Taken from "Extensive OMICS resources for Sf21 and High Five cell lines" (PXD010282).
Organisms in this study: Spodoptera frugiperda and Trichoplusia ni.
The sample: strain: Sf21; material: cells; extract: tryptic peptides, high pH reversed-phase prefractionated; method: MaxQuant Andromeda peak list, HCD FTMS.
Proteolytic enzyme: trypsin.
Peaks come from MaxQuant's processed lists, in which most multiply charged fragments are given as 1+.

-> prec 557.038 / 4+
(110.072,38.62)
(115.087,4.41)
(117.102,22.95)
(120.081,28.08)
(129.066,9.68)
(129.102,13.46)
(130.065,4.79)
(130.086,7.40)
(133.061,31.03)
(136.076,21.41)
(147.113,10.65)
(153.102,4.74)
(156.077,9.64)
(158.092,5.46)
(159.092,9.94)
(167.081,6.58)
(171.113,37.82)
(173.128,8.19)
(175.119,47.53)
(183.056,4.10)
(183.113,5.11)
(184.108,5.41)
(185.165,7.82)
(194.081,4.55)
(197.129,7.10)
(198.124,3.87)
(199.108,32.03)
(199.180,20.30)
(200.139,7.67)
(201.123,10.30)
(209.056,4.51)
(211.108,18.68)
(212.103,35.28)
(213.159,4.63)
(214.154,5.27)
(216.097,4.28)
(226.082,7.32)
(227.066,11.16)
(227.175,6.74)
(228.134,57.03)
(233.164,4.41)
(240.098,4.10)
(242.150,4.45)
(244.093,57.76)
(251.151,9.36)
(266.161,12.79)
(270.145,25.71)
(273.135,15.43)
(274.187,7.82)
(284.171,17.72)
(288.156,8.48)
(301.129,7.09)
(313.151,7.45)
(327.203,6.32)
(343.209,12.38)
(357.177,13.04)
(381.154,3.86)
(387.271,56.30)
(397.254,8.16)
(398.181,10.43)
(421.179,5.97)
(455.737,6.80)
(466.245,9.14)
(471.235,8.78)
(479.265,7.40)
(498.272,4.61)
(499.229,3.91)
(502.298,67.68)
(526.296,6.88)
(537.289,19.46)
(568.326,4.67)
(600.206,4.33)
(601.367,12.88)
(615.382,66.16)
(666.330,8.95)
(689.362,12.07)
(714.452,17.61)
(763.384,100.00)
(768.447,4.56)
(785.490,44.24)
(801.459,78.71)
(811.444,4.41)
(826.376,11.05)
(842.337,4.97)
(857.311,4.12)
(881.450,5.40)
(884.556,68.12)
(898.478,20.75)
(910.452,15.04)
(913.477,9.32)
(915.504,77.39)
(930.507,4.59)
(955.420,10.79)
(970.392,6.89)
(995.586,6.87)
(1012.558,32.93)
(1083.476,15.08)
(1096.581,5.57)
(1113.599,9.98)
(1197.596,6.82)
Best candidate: LLDHMTDEQLVQLYELHK 0.90
Modified residues: none | Molecular formula: C99H157N25O31S | Monoisotopic mass: 2224.1198 Da | Matched intensity: 14% | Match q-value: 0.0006 | Source protein: Succinate dehydrogenase assembly factor 3 (LOC118282417, A0A2H1VYT1) | Taxon: Spodoptera frugiperda | Neutral mass: 2224.123 Da | Stretches of unproven order: D3-H4, M5-D7, L10-V11, Q12-L13
Identified fragments: 110.072 imm H | 136.076 imm Y | 199.180 a2 | 284.171 y2 | 1083.476 b9 | 129.102 y1-H2O | 266.161 y2-H2O | 689.362 y5 | 826.376 b7 | 955.420 b8 | 147.113 y1 | 913.477 y7-NH3 | 397.254 y3 | 130.086 y1-NH3 | 479.265 b4 | 526.296 y4 | 227.175 b2 | 930.507 y7